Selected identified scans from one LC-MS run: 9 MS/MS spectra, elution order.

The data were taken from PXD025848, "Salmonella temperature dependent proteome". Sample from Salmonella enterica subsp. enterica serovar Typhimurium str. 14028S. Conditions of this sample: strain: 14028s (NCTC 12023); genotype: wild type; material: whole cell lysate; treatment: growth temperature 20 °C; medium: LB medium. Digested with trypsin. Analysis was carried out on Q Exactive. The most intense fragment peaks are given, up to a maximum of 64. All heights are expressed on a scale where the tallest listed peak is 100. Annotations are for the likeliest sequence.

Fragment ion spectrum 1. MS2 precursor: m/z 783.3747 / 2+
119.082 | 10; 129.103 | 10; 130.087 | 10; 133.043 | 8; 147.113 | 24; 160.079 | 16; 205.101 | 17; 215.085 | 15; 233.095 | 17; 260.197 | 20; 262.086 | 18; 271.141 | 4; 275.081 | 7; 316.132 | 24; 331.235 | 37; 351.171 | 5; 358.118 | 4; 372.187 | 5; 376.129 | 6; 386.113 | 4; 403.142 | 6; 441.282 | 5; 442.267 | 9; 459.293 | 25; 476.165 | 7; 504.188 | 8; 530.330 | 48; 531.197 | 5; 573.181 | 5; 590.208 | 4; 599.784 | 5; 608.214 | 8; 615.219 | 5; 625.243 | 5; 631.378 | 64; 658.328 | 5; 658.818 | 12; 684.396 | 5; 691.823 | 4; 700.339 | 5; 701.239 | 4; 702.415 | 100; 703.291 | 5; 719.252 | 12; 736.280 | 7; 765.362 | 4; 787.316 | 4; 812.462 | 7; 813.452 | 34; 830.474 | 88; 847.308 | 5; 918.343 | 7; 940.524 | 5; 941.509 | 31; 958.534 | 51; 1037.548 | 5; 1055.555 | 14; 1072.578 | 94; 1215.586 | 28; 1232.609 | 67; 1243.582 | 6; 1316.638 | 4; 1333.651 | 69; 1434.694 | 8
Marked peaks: 147.113 is y1+ +K; 260.197 is y2+ +L; 331.235 is y3+ +A; 459.293 is y4+ +Q; 530.330 is y5+ +A; 631.378 is y6+ +T; 702.415 is y7+ +A; 830.474 is y8+ +Q; 958.534 is y9+ +Q; 1072.578 is y10+ +N; 1232.609 is y11+ +C(cam); 1333.651 is y12+ +T; 1434.694 is y13+ +T; 233.095 is b2+ +MT; 608.214 is b5+ +TC(cam)N; 736.280 is b6+ +Q; 129.103 is y1-H2O+; 130.087 is y1-NH3+; 441.282 is y4-H2O+; 442.267 is y4-NH3+; 812.462 is y8-H2O+; 813.452 is y8-NH3+; 940.524 is y9-H2O+; 941.509 is y9-NH3+; 1055.555 is y10-NH3+; 1215.586 is y11-NH3+; 1316.638 is y12-NH3+; 658.328 is y12-H2O++; 658.818 is y12-NH3++; 215.085 is b2-H2O+; 316.132 is b3-H2O+; 476.165 is b4-H2O+; 590.208 is b5-H2O+; 719.252 is b6-NH3+; 847.308 is b7-NH3+; 918.343 is b8-NH3+; 205.101 is a2+; 262.086 is internal-TC(cam); 271.141 is internal-AQA; 275.081 is internal-C(cam)N; 358.118 is internal-TC(cam)N-H2O; 372.187 is internal-QATA; 376.129 is internal-TC(cam)N; 403.142 is internal-C(cam)NQ; 504.188 is internal-TC(cam)NQ; 531.197 is internal-C(cam)NQQ; 133.043 is immonium C(cam)
Match: MTTC(cam)NQQATAQALK [secure, 99%]
Share of listed intensity explained: 92%
Backbone bonds with an ion: 13 of 13
Neutral mass: 1564.735 Da
Residues the ladder does not order: none

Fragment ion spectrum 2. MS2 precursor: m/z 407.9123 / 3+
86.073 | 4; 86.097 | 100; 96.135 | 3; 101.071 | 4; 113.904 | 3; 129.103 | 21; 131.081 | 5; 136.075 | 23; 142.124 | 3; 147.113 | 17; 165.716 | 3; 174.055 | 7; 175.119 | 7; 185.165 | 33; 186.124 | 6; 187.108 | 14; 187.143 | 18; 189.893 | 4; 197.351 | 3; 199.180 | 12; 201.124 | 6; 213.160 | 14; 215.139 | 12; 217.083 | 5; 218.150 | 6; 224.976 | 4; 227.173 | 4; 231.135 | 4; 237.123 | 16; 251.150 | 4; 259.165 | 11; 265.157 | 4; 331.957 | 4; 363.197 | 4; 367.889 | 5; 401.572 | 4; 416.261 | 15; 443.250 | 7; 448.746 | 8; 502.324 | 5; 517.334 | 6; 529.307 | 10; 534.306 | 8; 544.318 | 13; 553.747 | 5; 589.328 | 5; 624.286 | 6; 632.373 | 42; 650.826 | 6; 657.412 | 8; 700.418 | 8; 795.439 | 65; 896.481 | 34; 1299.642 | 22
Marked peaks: 147.113 is y1+ +K; 632.373 is y7+; 795.439 is y8+ +Y; 896.481 is y9+ +T; 448.746 is y9++; 213.160 is b2+ +VL; 129.103 is y1-H2O+; 529.307 is b11-H2O++; 185.165 is a2+; 187.108 is internal-SV; 187.143 is internal-IT-CO; 199.180 is internal-LI-CO; 215.139 is internal-IT; 227.173 is internal-LI; 86.097 is immonium L/I; 136.075 is immonium Y
Match: VLITYGGGSVKK [probable, 90%]
Share of listed intensity explained: 64%
Backbone bonds with an ion: 5 of 11
Neutral mass: 1220.715 Da
Residues the ladder does not order: V1-L2, G6-K11

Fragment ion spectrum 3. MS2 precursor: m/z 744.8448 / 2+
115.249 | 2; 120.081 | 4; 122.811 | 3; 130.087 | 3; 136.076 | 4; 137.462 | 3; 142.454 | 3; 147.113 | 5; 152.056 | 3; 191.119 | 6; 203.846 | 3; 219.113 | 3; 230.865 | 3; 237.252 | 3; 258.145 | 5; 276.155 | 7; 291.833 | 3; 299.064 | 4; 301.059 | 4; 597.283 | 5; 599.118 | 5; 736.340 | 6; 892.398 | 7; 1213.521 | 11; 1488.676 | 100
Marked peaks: 147.113 is y1+ +K; 276.155 is y2+ +E; 597.283 is y5+ +GTY; 219.113 is b2+ +AF; 892.398 is b8+; 1213.521 is b11+ +GTY; 130.087 is y1-NH3+; 258.145 is y2-H2O+; 191.119 is a2+; 736.340 is precursor-NH3++; 1488.676 is precursor+; 120.081 is immonium F; 136.076 is immonium Y
Match: AFAEMRADGTYEK [probable, 90%]
Share of listed intensity explained: 81%
Backbone bonds with an ion: 4 of 12
Neutral mass: 1487.675 Da
Residues the ladder does not order: A1-F2, A3-D8, G9-Y11

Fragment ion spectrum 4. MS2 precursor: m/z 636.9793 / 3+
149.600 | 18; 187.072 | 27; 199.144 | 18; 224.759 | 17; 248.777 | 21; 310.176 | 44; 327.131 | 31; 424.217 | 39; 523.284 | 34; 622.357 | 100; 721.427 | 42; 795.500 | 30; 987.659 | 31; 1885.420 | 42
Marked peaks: 310.176 is y2+ +YK; 424.217 is y3+ +N; 523.284 is y4+ +V; 622.357 is y5+ +V; 721.427 is y6+ +V; 187.072 is b2+ +EG; 327.131 is b4-H2O+; 199.144 is internal-VV
Match: EGTGEAPKDSDTVVVNYK [probable, 90%]
Share of listed intensity explained: 68%
Backbone bonds with an ion: 6 of 17
Neutral mass: 1907.916 Da
Residues the ladder does not order: E1-G2, T3-T12, Y17-K18

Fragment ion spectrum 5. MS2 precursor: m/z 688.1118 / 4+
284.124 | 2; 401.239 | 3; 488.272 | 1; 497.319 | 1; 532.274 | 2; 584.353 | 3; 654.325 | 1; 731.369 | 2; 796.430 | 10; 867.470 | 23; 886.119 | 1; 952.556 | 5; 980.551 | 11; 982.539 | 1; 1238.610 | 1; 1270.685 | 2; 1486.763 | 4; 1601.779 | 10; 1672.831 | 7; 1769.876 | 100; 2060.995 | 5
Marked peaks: 532.274 is y6+; 731.369 is y8+ +AQ; 1270.685 is y14+; 1486.763 is y16+ +SE; 1601.779 is y17+ +D; 1672.831 is y18+ +A; 1769.876 is y19+ +P; 497.319 is b4+; 584.353 is b5+ +S; 796.430 is b7+ +PD; 867.470 is b8+ +A; 980.551 is b9+ +I; 952.556 is a9+; 284.124 is internal-PDA
Match: RIVQSPDAIPADSEAGRAALAQGGEAAK [probable, 90%]
Share of listed intensity explained: 93%
Backbone bonds with an ion: 11 of 27
Neutral mass: 2748.418 Da
Residues the ladder does not order: R1-Q4, P6-D7, S13-E14, A15-L20, A21-Q22, G23-K28

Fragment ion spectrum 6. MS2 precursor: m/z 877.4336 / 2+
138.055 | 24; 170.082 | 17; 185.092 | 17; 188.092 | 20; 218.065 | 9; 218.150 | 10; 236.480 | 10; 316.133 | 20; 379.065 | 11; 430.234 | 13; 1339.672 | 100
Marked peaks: 218.150 is y2+ +AK; 430.234 is y4+ +PD; 1339.672 is y12+; 185.092 is b2+ +SP; 316.133 is b3+ +M
Match: SPMVGTFYRTPSPDAK [probable, 90%]
Share of listed intensity explained: 64%
Backbone bonds with an ion: 5 of 15
Neutral mass: 1752.853 Da
Residues the ladder does not order: S1-P2, G5-S12, P13-D14, A15-K16

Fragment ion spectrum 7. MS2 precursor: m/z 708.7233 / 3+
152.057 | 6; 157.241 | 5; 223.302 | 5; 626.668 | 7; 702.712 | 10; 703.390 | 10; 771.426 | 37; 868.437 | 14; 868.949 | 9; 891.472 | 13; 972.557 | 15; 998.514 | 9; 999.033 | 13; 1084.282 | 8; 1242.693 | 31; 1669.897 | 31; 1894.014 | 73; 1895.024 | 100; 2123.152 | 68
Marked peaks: 1242.693 is y11+; 771.426 is y14++ +ALD; 1669.897 is y15+ +Q; 1895.024 is y17+ +PQ; 702.712 is precursor-H2O+++
Match: KTPQQALDTAVDRGNQLLR [probable, 90%]
Share of listed intensity explained: 45%
Backbone bonds with an ion: 4 of 18
Neutral mass: 2123.148 Da
Residues the ladder does not order: K1-T2, P3-Q4, A6-D8, T9-R19

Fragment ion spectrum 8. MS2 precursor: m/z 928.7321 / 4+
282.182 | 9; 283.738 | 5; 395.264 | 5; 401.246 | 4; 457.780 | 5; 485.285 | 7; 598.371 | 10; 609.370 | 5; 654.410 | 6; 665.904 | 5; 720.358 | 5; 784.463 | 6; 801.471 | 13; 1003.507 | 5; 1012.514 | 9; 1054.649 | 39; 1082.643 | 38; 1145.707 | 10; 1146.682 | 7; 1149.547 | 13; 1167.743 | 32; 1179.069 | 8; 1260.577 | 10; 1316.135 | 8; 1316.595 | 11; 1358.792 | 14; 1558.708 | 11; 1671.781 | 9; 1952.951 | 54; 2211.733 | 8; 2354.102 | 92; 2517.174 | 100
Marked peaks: 1316.595 is y11+; 1558.708 is y13+ +EL; 1671.781 is y14+ +I; 1952.951 is y17+ +PIA; 1012.514 is y18++ +A; 2354.102 is y22+; 2517.174 is y23+ +Y; 654.410 is b6+; 801.471 is b7+ +F; 401.246 is b7++; 485.285 is b9++ +PA; 1082.643 is b10+ +I; 598.371 is b11++ +I; 1358.792 is b12+ +Y; 1003.507 is y18-H2O++; 1054.649 is a10+; 282.182 is internal-PAI; 395.264 is internal-PAII
Match: LRAANKFPAIIYGGSEAPIAIELDHDQVMNMQAK [probable, 90%]
Share of listed intensity explained: 78%
Backbone bonds with an ion: 11 of 33
Neutral mass: 3710.899 Da
Residues the ladder does not order: L1-K6, P8-A9, G13-E16, P18-A20, E22-L23, D24-K34

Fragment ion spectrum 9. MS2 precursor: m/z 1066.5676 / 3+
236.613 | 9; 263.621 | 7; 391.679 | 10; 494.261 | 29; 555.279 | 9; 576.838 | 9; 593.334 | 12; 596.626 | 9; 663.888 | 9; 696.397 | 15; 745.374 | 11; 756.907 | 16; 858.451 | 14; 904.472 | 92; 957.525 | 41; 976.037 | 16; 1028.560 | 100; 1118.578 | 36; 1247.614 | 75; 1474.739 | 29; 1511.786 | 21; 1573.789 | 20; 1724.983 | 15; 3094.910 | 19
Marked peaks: 494.261 is y4+; 593.334 is y5+ +V; 904.472 is y8+ +PDV; 1118.578 is y10+ +DV; 1247.614 is y11+ +E; 1474.739 is y13+ +NI; 1573.789 is y14+ +V; 745.374 is b7+; 858.451 is b8+ +I; 957.525 is b9+ +V; 1028.560 is b10+ +A; 1511.786 is b15+; 976.037 is b19++
Match: KDTGTIEIVAPLSGEIVNIEDVPDVVFAEK [probable, 90%]
Share of listed intensity explained: 80%
Backbone bonds with an ion: 12 of 29
Neutral mass: 3196.681 Da
Residues the ladder does not order: K1-E7, P11-E15, N18-I19, D21-V22, P23-V25, F27-K30